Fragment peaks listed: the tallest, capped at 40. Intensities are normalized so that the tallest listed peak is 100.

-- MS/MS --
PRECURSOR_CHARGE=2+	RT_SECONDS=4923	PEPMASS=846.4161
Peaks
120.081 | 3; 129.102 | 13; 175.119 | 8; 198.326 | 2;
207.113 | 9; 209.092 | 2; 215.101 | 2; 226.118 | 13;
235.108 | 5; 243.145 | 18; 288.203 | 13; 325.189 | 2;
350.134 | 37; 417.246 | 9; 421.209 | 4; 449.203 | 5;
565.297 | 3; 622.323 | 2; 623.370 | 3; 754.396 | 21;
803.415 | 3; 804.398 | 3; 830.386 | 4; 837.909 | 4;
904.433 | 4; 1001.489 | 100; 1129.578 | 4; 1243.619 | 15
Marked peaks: imm F at 120.081, y1 at 175.119, a2 at 207.113, internal DV at 215.101, b2 at 235.108, internal NK at 243.145, y2 at 288.203, b3 at 350.134, y3 at 417.246, a4 at 421.209, b4 at 449.203, y10^2 at 565.297, y11^2 at 622.323, y7-NH3 at 830.386, p-NH3^2 at 837.909, y8 at 904.433, y9 at 1001.489, y10 at 1129.578, y11 at 1243.619
Putative IDs:
  SFDVNKPGSEVDEIR, near certain, 99%
PTMs: none
Explained intensity: 80%

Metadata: Digestion was done with trypsin. The spectra were recorded on Q Exactive.